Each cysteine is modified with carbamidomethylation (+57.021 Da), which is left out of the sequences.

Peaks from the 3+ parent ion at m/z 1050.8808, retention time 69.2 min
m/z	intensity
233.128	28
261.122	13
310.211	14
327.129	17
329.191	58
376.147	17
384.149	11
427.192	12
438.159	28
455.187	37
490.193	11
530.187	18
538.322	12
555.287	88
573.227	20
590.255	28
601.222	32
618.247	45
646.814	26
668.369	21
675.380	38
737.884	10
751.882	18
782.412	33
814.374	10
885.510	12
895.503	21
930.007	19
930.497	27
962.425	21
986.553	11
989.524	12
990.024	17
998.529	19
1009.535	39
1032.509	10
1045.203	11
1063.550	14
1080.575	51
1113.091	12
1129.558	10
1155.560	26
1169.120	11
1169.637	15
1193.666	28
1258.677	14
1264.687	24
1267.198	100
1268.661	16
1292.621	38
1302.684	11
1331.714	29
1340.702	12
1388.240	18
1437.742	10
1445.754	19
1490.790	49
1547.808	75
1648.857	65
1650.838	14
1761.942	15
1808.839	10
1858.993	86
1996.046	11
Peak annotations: {"233.13": "a2+", "261.12": "b2+", "310.21": "int PVL", "327.13": "int PDN", "329.19": "y3+", "376.15": "b3+", "384.15": "int PDNG", "455.19": "int PDNGA", "490.19": "b4+", "530.19": "b5-NH3+", "538.32": "int PVLVE", "555.29": "y5+", "590.26": "a6+", "601.22": "b6-NH3+", "618.25": "b6+", "646.81": "b12++", "668.37": "y6+", "675.38": "int PVLVEH", "751.88": "b14++", "782.41": "y7+", "814.37": "b8+", "895.50": "y8+", "930.01": "y18++", "989.52": "y19-H2O++", "990.02": "y19-NH3++", "998.53": "y19++", "1009.54": "y9+", "1045.20": "prec-NH3+++", "1063.55": "y10-NH3+", "1080.58": "y10+", "1155.56": "b11+", "1169.12": "y22++", "1193.67": "y11+", "1258.68": "y24-NH3++", "1264.69": "y12+", "1267.20": "y24++", "1292.62": "b12+", "1388.24": "y27++", "1445.75": "y28++", "1490.79": "y14+", "1547.81": "y15+", "1648.86": "y16+", "1761.94": "y17+", "1858.99": "y18+", "1996.05": "y19+"}
Putative IDs:
1. YPDNGAPVLVEHPITGPEALANLNLPEPGR (0.99)
Theoretical neutral mass: 3149.6146 Da | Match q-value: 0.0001 | Measured neutral mass: 3149.621 Da | Residues the ladder does not order: Y1-P2, G5-A6, P7-V8, L9-E11, P17-E18, P26-E27, P28-R30

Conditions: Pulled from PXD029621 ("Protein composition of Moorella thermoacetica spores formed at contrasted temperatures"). The sample comes from Moorella thermoacetica ATCC 39073. Experimental condition: strain: ATCC 39073; material: spores; treatment: sporulation at 55 °C; medium: meat liver agar; extract: total spore protein extract. Digest: trypsin. Spectra were acquired by HCD fragmentation; the instrument was Exactive Plus.